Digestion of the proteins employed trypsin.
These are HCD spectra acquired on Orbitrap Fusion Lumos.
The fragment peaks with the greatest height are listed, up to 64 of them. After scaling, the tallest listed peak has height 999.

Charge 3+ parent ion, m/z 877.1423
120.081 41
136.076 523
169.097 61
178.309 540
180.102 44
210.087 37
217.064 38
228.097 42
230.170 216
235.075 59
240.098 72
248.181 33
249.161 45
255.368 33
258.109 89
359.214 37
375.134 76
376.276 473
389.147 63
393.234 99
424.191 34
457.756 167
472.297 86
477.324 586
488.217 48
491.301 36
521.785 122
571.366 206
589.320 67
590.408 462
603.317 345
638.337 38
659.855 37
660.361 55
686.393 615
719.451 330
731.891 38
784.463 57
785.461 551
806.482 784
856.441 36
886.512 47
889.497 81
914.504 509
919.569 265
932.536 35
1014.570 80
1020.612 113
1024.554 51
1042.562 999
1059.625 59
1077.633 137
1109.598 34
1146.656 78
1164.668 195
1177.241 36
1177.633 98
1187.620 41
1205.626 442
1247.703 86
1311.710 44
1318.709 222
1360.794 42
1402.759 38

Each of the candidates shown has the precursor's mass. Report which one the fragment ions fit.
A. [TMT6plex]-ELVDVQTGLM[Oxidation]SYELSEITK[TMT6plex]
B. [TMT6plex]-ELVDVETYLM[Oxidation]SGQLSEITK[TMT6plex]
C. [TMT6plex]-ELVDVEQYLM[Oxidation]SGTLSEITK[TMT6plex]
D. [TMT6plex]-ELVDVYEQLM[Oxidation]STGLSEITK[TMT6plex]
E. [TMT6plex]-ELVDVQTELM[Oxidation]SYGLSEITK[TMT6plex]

(C)

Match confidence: 99%
Fragment matches:
136.08 imm(Y)
217.06 int M[Oxidation]S-18
230.17 whole tag
235.08 int M[Oxidation]S
240.10 int EQ-18
258.11 int EQ
359.21 b1
376.28 y1
424.19 int YLM[Oxidation]
472.30 b2
477.32 y2
571.37 b3
590.41 y3
686.39 b4
719.45 y4
785.46 b5
806.48 y5
886.51 a6
914.50 b6
919.57 y6
1014.57 a7
1020.61 y7
1024.55 b7-18
1042.56 b7
1059.63 y8-18
1077.63 y8
1146.66 y9-18
1164.67 y9
1177.63 a8
1187.62 b8-18
1205.63 b8
1247.70 y10-64
1311.71 y10
1318.71 b9
1360.79 y11-64